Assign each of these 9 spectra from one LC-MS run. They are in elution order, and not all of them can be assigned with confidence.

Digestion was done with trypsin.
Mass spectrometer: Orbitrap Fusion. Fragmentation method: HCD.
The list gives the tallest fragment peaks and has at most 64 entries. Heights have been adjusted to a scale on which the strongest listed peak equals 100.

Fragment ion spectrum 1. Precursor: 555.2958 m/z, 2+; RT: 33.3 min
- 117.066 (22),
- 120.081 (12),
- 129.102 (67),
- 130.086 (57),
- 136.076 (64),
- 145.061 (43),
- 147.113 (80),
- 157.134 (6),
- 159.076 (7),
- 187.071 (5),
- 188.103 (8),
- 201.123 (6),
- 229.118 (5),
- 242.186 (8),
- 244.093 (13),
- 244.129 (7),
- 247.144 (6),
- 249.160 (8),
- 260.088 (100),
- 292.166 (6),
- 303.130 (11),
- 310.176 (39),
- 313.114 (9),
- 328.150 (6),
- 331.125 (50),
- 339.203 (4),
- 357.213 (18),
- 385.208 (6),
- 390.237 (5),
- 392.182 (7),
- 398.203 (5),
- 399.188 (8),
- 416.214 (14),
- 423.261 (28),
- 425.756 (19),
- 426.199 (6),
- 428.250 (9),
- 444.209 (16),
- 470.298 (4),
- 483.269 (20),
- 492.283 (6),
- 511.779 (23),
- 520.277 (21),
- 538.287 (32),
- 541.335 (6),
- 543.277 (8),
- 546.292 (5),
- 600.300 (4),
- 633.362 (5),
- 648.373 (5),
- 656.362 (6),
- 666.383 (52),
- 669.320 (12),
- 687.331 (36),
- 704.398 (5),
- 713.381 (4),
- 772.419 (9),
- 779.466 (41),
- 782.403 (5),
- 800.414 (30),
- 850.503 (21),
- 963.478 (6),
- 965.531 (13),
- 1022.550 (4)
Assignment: SGDALKDLYK (0.99)
Observed mass: 1108.577 Da
Explained peaks: 147.11 y1, 310.18 y2, 423.26 y3, 538.29 y4, 666.38 y5, 779.47 y6, 390.24 y6^2, 850.50 y7, 425.76 y7^2, 965.53 y8, 483.27 y8^2, 1022.55 y9, 511.78 y9^2, 145.06 b2, 260.09 b3, 331.13 b4, 444.21 b5, 687.33 b7, 800.41 b8, 963.48 b9, 129.10 y1-H2O, 130.09 y1-NH3, 292.17 y2-H2O, 520.28 y4-H2O, 648.37 y5-H2O, 313.11 b4-H2O, 426.20 b5-H2O, 669.32 b7-H2O, 782.40 b8-H2O, 117.07 a2, 303.13 a4, 416.21 a5, 772.42 a8, 546.29 precursor-H2O^2, 159.08 internal DA-CO, 187.07 internal DA, 201.12 internal DL-CO, 229.12 internal DL, 242.19 internal LK, 244.09 internal GDA, 244.13 internal KD, 357.21 internal LKD, 392.18 internal DLY, 428.25 internal DALK, 470.30 internal LKDL, 136.08 Y immonium

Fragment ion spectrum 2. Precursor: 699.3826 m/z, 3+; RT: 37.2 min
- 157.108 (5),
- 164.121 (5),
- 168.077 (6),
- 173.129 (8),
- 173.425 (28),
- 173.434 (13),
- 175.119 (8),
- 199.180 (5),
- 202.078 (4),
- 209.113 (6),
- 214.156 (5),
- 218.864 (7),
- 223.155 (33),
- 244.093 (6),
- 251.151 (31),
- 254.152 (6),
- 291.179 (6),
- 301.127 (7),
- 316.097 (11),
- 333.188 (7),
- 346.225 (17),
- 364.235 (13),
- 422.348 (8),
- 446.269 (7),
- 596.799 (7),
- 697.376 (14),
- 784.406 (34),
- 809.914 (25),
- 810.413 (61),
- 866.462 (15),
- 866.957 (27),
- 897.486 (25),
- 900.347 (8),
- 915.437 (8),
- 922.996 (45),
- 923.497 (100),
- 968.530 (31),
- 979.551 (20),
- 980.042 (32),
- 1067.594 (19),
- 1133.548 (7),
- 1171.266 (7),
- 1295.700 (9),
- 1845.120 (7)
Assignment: HLLLPITDRNPYLSEGTR isolated at M+1 (0.90)
Observed mass: 2095.126 Da (M+1 peak)
Explained peaks: 175.12 y1, 333.19 y3, 809.91 y14^2, 866.46 y15^2, 923.00 y16^2, 251.15 b2, 364.24 b3, 157.11 y1-H2O, 346.23 b3-H2O, 223.16 a2, 810.41 y14^2 M+1, 866.96 y15^2 M+1, 923.50 y16^2 M+1

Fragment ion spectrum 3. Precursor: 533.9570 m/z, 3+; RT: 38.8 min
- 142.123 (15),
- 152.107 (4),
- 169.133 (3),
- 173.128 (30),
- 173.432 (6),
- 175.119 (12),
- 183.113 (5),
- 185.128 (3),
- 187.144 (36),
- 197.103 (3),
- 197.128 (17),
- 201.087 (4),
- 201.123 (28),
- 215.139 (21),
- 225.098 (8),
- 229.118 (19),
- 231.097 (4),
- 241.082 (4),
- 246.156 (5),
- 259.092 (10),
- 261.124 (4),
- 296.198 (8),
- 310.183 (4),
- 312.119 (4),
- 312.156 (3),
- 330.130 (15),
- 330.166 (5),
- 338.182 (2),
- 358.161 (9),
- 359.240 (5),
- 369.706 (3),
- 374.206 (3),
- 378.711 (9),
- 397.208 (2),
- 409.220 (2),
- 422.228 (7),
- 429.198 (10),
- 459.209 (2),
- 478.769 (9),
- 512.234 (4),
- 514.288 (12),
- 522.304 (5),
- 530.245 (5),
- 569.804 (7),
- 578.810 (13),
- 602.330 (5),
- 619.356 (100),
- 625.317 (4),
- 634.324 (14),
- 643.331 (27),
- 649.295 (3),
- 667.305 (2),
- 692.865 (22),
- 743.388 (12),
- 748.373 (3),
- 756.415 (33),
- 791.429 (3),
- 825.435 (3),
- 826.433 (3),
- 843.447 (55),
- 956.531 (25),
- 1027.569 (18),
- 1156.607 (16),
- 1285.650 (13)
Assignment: ITVEEALSHPYLAR isolated at M+1 (0.99)
Observed mass: 1598.849 Da (M+1 peak)
Explained peaks: 175.12 y1, 246.16 y2, 359.24 y3, 522.30 y4, 619.36 y5, 310.18 y5^2, 378.71 y6^2, 422.23 y7^2, 956.53 y8, 478.77 y8^2, 1027.57 y9, 514.29 y9^2, 1156.61 y10, 578.81 y10^2, 1285.65 y11, 692.87 y12^2, 743.39 y13^2, 215.14 b2, 643.33 b6, 756.42 b7, 843.45 b8, 602.33 y5-NH3, 569.80 y10-H2O^2, 634.32 y11-H2O^2, 197.13 b2-H2O, 296.20 b3-H2O, 625.32 b6-H2O, 825.44 b8-H2O, 187.14 a2, 173.13 internal TV-CO, 183.11 internal TV-H2O, 185.13 internal AL, 197.10 internal SH-CO, 201.09 internal EA, 201.12 internal TV, 225.10 internal SH, 229.12 internal VE, 231.10 internal EE-CO, 241.08 internal EE-H2O, 259.09 internal EE, 261.12 internal PY, 312.12 internal EEA-H2O, 312.16 internal TVE-H2O, 330.13 internal EEA, 330.17 internal TVE, 338.18 internal LSH, 358.16 internal VEE, 374.21 internal PYL, 409.22 internal ALSH, 429.20 internal VEEA, 459.21 internal TVEE, 826.43 b8-H2O M+1

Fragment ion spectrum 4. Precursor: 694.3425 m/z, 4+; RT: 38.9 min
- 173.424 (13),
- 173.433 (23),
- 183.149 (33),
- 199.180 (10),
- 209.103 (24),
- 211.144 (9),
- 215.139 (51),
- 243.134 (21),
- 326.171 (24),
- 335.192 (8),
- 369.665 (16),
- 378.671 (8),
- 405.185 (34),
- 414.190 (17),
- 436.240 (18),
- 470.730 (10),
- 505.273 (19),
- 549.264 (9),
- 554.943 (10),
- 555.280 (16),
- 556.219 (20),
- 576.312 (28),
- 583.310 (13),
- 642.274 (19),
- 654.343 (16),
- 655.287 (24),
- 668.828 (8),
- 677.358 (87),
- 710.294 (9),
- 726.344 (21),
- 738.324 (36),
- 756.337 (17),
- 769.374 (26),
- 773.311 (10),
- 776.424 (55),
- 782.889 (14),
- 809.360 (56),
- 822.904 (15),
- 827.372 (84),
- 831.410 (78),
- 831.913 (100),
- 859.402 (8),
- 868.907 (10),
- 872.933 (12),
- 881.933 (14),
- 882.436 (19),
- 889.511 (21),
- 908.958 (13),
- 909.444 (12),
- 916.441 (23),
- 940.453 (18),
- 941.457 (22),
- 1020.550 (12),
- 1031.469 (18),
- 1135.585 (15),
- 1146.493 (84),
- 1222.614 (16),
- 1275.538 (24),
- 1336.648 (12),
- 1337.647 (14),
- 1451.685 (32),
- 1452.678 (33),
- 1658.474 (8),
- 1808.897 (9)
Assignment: AHTDMVTAIATPIDNSDMIVTASRDK isolated at M+1 (0.99)
Observed mass: 2773.341 Da (M+1 peak)
Explained peaks: 505.27 y4, 576.31 y5, 677.36 y6, 776.42 y7, 889.51 y8, 1020.55 y9, 1135.59 y10, 1222.61 y11, 1336.65 y12, 668.83 y12^2, 1451.69 y13, 726.34 y13^2, 782.89 y14^2, 831.41 y15^2, 881.93 y16^2, 209.10 b2, 556.22 b5, 655.29 b6, 756.34 b7, 378.67 b7^2, 827.37 b8, 414.19 b8^2, 940.45 b9, 470.73 b9^2, 822.90 y15-NH3^2, 872.93 y16-H2O^2, 738.32 b7-H2O, 369.67 b7-H2O^2, 809.36 b8-H2O, 405.19 b8-H2O^2, 183.15 internal PI-CO, 211.14 internal PI, 326.17 internal PID, 642.27 internal PIDNSD, 831.91 y15^2 M+1, 882.44 y16^2 M+1, 941.46 b9 M+1, 1337.65 y12 M+1, 1452.68 y13 M+1

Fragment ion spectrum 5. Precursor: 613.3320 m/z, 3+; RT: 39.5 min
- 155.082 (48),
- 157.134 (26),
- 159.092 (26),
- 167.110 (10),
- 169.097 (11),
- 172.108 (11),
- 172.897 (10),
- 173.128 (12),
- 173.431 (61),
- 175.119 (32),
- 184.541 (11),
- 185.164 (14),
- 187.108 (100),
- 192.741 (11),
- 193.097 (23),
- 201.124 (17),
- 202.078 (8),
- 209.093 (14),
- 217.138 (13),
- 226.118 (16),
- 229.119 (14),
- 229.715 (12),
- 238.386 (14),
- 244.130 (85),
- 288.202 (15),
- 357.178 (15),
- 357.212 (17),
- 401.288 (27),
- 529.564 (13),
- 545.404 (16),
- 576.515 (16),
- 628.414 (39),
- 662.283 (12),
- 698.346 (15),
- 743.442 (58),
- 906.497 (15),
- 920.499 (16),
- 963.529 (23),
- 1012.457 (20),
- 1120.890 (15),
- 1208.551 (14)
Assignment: AINKLN[Deamidated]GYGYDNLILR (0.75); AIN[Deamidated]KLNGYGYDNLILR (0.15)
Observed mass: 1836.974 Da
Explained peaks under the best match: 175.12 y1, 288.20 y2, 401.29 y3, 628.41 y5, 743.44 y6, 906.50 y7, 963.53 y8, 157.13 a2, 357.21 internal KLN[Deamidated]

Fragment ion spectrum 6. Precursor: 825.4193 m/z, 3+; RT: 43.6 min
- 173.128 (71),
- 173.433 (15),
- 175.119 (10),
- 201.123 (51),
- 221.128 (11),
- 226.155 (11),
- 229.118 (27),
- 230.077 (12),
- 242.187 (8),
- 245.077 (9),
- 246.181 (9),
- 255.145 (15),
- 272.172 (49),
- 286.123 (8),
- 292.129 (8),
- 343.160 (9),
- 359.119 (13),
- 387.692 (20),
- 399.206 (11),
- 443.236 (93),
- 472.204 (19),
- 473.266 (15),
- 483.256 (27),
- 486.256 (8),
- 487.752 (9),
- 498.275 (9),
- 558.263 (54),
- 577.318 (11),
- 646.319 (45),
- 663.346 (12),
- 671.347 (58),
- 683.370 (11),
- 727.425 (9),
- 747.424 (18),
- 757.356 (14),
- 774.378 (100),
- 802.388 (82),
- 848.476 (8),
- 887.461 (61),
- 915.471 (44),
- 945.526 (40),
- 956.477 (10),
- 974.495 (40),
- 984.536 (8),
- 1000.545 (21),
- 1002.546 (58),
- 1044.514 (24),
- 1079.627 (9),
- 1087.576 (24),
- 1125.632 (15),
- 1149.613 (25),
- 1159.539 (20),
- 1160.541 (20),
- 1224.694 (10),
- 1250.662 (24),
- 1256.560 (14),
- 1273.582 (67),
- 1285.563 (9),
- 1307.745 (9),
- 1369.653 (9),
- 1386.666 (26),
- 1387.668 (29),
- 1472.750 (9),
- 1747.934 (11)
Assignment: SIPKDAAYQIINDELMLDGNPR isolated at M+1 (0.99)
Observed mass: 2473.236 Da (M+1 peak)
Explained peaks: 175.12 y1, 272.17 y2, 443.24 y4, 558.26 y5, 671.35 y6, 802.39 y7, 915.47 y8, 1044.51 y9, 1159.54 y10, 1273.58 y11, 1386.67 y12, 201.12 b2, 683.37 b7, 974.50 b9, 487.75 b9^2, 1087.58 b10, 255.15 y2-NH3, 1256.56 y11-NH3, 1369.65 y12-NH3, 956.48 b9-H2O, 173.13 a2, 226.16 internal PK, 229.12 internal LD, 230.08 internal ND, 245.08 internal DE, 292.13 internal YQ, 343.16 internal IND, 359.12 internal NDE, 472.20 internal INDE, 483.26 internal PKDAA, 646.32 internal PKDAAY, 1160.54 y10 M+1, 1387.67 y12 M+1

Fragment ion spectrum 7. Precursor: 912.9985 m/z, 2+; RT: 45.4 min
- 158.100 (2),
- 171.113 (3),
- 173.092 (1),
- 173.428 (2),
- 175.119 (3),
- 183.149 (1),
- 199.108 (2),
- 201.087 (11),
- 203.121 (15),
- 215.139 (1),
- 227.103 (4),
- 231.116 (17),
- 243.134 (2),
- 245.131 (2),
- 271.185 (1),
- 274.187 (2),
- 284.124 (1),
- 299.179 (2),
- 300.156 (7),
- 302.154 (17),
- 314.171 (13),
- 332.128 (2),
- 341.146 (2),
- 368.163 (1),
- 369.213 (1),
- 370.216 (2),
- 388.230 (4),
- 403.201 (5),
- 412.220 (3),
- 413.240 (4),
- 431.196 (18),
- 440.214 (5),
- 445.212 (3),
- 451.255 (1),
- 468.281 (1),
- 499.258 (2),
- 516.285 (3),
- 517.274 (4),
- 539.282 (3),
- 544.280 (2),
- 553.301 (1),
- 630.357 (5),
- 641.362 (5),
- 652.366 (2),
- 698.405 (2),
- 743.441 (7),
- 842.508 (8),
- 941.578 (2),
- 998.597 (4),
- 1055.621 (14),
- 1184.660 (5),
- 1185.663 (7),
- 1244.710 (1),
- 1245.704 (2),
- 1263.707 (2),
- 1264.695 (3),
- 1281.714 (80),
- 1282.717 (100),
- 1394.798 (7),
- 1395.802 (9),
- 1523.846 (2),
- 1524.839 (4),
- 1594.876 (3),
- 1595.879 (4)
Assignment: MVADLPEGGVLLLENVR (0.98)
Observed mass: 1823.982 Da
Explained peaks: 175.12 y1, 274.19 y2, 388.23 y3, 517.27 y4, 630.36 y5, 743.44 y6, 1523.85 y14, 1594.88 y15, 231.12 b2, 302.15 b3, 499.26 y4-H2O, 203.12 a2, 1595.88 y15 M+1

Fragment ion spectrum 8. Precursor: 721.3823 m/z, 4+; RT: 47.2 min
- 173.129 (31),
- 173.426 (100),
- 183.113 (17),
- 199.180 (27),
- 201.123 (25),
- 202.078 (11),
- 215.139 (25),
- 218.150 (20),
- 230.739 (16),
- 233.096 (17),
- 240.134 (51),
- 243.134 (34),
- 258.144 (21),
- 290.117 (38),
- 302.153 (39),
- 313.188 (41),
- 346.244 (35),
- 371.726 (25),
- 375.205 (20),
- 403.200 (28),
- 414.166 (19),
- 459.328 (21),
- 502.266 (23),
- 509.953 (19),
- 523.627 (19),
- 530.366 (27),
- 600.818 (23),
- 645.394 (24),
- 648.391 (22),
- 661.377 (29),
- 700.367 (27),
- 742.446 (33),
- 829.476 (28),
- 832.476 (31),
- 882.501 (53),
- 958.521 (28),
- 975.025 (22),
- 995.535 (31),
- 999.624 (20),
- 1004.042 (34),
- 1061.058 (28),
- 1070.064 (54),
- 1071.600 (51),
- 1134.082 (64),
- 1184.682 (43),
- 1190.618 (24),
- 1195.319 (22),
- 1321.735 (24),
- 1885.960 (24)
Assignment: VTGMLLEMDQTEVLHLLESPDALKAK isolated at M+1 (0.99)
Observed mass: 2881.500 Da (M+1 peak)
Explained peaks: 218.15 y2, 346.24 y3, 459.33 y4, 530.37 y5, 645.39 y6, 742.45 y7, 371.73 y7^2, 829.48 y8, 958.52 y9, 1071.60 y10, 1184.68 y11, 1321.74 y12, 661.38 y12^2, 882.50 y16^2, 1004.04 y18^2, 1134.08 y20^2, 1190.62 y21^2, 201.12 b2, 258.14 b3, 502.27 b5, 995.54 y18-NH3^2, 183.11 b2-H2O, 240.13 b3-H2O, 173.13 a2, 215.14 internal LE-CO, 243.13 internal LE, 290.12 internal TGM, 302.15 internal GML, 403.20 internal TGML

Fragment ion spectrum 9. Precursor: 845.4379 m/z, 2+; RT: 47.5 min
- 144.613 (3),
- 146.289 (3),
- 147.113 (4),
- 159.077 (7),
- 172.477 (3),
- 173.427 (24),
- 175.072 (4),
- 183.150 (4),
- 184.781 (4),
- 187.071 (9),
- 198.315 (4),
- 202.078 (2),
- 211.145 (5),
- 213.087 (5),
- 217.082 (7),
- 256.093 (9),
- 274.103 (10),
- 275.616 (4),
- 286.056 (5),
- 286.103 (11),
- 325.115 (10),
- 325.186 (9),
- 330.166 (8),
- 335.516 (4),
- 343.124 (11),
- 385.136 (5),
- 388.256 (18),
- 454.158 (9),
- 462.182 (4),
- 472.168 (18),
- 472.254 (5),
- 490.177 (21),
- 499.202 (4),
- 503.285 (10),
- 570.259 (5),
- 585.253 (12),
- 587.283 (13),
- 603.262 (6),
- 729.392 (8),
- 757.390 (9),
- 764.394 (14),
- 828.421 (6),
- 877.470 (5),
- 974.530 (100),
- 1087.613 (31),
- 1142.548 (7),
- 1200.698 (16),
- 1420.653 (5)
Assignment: EASSEVLPINFDGLAK (0.90)
Observed mass: 1688.861 Da
Explained peaks: 147.11 y1, 388.26 y4, 503.29 y5, 764.39 y7, 877.47 y8, 974.53 y9, 1087.61 y10, 603.26 b6, 585.25 b6-H2O, 159.08 internal AS, 175.07 internal SS, 183.15 internal LP-CO, 211.15 internal LP, 217.08 internal SE, 325.19 internal PIN, 472.25 internal PINF, 587.28 internal PINFD